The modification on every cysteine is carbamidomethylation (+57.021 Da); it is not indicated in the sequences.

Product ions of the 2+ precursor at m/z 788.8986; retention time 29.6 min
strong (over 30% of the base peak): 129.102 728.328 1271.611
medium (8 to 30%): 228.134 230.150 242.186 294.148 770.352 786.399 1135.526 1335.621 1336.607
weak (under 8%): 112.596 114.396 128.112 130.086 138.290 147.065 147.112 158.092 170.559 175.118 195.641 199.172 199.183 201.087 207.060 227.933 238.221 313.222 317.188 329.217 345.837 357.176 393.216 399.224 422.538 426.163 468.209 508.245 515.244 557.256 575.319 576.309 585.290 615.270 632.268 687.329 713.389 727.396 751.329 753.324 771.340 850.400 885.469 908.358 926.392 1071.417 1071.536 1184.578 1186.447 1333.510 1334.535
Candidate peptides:
- LKAEGEVVNEDVM[+15.9949]K, probability 99%
Elemental formula: C66H113N17O25S
Theoretical neutral mass: 1575.7814 Da
Error: +0.8 ppm
Explained intensity: 57%
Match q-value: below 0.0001
From protein: Coatomer subunit delta (A0A5K4F7M2)
Residues: 259-272
Precursor neutral mass: 1575.783 Da
Order taken from the database: L1-K2, G5-V7, N9-E10
Assigned peaks:
- 129.102: y1-H2O+
- 1271.611: y12-CH4SO+
- 1335.621: y12+
- 786.399: y7-CH4SO+
- 242.186: b2+
- 294.148: y2+
- 230.150: y2-CH4SO+
- 1135.526: y10+
- 885.469: y8-CH4SO+
- 313.222: b3+
- 727.396: b7+
- 687.329: y6-CH4SO+
- 1071.536: y10-CH4SO+
- 751.329: y6+
- 1184.578: b11+
- 850.400: y7+
- 393.216: y3+
- 508.245: y4+
- 147.112: y1+
- 130.086: y1-NH3+
- 329.217: y3-CH4SO+

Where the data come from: The sample material stems from Schistosoma mansoni. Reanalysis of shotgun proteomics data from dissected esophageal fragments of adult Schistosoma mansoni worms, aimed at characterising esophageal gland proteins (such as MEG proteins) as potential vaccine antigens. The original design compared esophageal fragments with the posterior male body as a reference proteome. Conditions of this sample: material: esophageal fragment of adult worm; time: adult, 45 days after mouse infection. Digest: trypsin. Mass spectrometer used: Q Exactive HF.